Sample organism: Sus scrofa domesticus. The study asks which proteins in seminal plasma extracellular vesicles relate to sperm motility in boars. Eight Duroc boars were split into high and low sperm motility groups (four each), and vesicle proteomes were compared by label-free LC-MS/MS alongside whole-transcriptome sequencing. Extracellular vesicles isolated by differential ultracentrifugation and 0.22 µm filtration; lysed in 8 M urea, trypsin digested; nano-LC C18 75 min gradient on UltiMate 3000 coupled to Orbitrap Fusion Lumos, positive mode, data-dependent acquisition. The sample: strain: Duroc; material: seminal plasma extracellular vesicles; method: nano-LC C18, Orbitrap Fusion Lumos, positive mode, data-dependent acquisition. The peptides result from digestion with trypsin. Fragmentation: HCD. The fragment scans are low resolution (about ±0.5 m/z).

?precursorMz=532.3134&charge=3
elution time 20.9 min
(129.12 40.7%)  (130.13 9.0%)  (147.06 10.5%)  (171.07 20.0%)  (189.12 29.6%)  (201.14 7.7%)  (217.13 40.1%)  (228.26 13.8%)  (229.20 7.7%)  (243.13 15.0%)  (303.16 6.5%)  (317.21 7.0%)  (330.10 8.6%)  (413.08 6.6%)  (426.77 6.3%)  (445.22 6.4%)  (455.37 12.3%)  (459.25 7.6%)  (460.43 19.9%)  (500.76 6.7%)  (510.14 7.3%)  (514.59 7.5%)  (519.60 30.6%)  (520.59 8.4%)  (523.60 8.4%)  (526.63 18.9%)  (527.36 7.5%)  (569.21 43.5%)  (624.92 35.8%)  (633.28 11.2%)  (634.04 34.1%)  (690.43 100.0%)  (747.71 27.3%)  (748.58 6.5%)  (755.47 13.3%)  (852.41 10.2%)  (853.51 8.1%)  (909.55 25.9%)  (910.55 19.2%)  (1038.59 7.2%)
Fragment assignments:
m/z 147.06: y1
m/z 317.21: y3
m/z 445.22: y4
m/z 755.47: y7
m/z 852.41: y8
m/z 426.77: y8(2+)
m/z 909.55: y9
m/z 455.37: y9(2+)
m/z 519.60: y10(2+)
m/z 569.21: y11(2+)
m/z 633.28: y12(2+)
m/z 747.71: y14(2+)
m/z 217.13: b2
m/z 330.10: b3
m/z 459.25: b4
m/z 129.12: y1-18
m/z 527.36: y5-17
m/z 189.12: a2
m/z 460.43: b9-18(2+) or y13(3+)
m/z 910.55: y9 M+1
Likeliest peptide: TDLEVKGPPNVKAVK, very high, 99%
PTMs: none; Elemental formula: C71H123N19O22; Monoisotopic mass: 1593.9090 Da; Mass error: +5.9 ppm; Share of listed intensity explained: 53%; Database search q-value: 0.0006; Protein match: Basigin (BSG, A0A0B8RT65); Observed mass: 1593.918 Da